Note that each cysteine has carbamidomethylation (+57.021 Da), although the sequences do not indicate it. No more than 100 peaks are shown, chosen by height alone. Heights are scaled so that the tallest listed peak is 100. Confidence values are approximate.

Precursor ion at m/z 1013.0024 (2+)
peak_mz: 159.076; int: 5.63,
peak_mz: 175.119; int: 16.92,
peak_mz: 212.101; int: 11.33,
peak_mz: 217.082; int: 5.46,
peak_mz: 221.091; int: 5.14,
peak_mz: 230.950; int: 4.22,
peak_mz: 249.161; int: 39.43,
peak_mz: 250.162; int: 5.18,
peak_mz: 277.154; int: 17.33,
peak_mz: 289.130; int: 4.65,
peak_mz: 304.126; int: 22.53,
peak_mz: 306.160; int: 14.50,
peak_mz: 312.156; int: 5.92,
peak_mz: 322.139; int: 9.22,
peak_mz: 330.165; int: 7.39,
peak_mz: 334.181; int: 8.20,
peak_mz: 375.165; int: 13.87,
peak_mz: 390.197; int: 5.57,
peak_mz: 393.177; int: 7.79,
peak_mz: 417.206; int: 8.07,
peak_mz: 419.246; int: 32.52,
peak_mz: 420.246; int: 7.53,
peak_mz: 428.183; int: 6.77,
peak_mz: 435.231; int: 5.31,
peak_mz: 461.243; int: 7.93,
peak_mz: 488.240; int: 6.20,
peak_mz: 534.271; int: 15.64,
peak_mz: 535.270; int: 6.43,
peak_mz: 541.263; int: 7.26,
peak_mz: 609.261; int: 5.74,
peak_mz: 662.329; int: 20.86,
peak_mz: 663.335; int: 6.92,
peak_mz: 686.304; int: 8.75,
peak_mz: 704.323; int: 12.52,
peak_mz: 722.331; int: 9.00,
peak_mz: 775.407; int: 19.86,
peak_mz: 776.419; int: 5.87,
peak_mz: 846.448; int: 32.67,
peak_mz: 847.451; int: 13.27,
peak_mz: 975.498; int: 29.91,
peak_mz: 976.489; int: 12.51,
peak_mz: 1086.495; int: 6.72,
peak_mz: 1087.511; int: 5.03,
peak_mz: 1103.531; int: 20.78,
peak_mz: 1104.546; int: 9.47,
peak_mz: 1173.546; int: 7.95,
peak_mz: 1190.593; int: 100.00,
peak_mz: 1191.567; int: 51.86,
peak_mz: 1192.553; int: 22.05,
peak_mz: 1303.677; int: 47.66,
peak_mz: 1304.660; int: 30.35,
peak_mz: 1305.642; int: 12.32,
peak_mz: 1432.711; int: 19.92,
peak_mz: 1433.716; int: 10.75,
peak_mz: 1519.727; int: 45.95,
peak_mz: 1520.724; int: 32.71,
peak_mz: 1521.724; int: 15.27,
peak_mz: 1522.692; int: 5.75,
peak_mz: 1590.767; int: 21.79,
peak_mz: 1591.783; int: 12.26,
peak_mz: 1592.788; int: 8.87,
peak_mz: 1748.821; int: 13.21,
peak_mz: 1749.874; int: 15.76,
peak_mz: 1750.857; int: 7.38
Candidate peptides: {"IYGTASEISQEALQDIMR": "very strong"}
Formula: C86H141N23O31S; Share of listed intensity explained: 72%; Bonds covered: 16 of 17; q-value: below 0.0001; Residues the ladder does not order: I1-Y2
Labelled peaks: 159.076 (internal GT) | 175.119 (y1) | 217.082 (internal SE) | 221.091 (internal YG) | 249.161 (a2) | 250.162 (a2 M+1) | 277.154 (b2) | 289.130 (y2-NH3) | 306.160 (y2) | 312.156 (internal SEI-H2O) | 322.139 (internal YGT) | 330.165 (internal SEI) | 334.181 (b3) | 393.177 (internal YGTA) | 417.206 (b4-H2O) | 419.246 (y3) | 420.246 (y3 M+1) | 435.231 (b4) | 534.271 (y4) | 535.270 (y4 M+1) | 662.329 (y5) | 663.335 (y5 M+1) | 704.323 (b7-H2O) | 722.331 (b7) | 775.407 (y6) | 846.448 (y7) | 847.451 (y7 M+1) | 975.498 (y8) | 1103.531 (y9) | 1173.546 (y10-NH3) | 1190.593 (y10) | 1303.677 (y11) | 1432.711 (y12) | 1433.716 (y12 M+1) | 1519.727 (y13) | 1520.724 (y13 M+1) | 1521.724 (y13 M+2) | 1590.767 (y14) | 1591.783 (y14 M+1) | 1592.788 (y14 M+2) | 1748.821 (y16)

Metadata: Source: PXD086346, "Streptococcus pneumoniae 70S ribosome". Sample organism: Streptococcus pneumoniae TIGR4. The study checks for ribosomal protein bL27 and its N-terminal processing in purified 70S ribosomes of Streptococcus pneumoniae. Ribosomes from wild-type TIGR4 are compared with those from a TIGR4 mutant lacking the Prp protease, one run each. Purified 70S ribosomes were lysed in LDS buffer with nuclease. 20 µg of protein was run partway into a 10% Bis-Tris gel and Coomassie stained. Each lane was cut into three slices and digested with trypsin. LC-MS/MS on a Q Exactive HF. Cleavage enzyme: trypsin. Acquired on Q Exactive HF.